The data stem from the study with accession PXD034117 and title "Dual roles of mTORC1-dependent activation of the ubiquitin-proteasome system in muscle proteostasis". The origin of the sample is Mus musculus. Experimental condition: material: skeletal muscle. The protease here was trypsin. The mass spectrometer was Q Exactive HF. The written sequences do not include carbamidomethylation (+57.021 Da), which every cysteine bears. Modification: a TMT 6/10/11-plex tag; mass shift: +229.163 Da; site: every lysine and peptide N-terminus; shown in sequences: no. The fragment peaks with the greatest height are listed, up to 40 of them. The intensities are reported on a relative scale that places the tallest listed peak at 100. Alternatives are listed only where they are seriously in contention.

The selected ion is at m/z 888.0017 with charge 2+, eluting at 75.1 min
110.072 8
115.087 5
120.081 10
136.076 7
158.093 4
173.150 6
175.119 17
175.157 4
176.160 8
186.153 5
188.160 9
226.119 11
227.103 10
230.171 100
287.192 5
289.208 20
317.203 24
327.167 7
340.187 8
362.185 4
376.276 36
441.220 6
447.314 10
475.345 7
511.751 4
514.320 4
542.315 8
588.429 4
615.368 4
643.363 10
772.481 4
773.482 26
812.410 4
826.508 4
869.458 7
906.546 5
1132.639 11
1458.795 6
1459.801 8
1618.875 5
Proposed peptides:
* SPQTPELVSALTFR: 90%
Modifications: only the fixed ones
Elemental formula: C77[13C]4H132N19[15N]O24
Calculated monoisotopic mass: 1773.9828 Da
Error: +3.4 ppm
Explained intensity: 57%
Backbone bonds with an ion: 5 of 13
Source protein: Constitutive coactivator of PPAR-gamma-like protein 2 (Fam120c, Q8C3F2)
Protein positions: 698-711
Species: Mus musculus
Observed mass: 1773.989 Da
Order taken from the database: P2-Q3, P5-E6, L7-F13
Peak labels:
110.072 8 ?
115.087 5 ?
120.081 10 Imm-F
136.076 7 ?
158.093 4 y1-NH3
173.150 6 ?
175.119 17 y1
175.157 4 ?
176.160 8 ?
186.153 5 ?
188.160 9 ?
226.119 11 ?
227.103 10 ?
230.171 100 intact tag
287.192 5 ?
289.208 20 a1
317.203 24 b1
327.167 7 internal-PQT
340.187 8 internal-PEL
362.185 4 ?
376.276 36 ?
441.220 6 ?
447.314 10 ?
475.345 7 ?
511.751 4 ?
514.320 4 a3
542.315 8 b3
588.429 4 ?
615.368 4 a4
643.363 10 b4
772.481 4 ?
773.482 26 ?
812.410 4 ?
826.508 4 ?
869.458 7 b6
906.546 5 y8
1132.639 11 y10
1458.795 6 y13
1459.801 8 y13 13C
1618.875 5 ?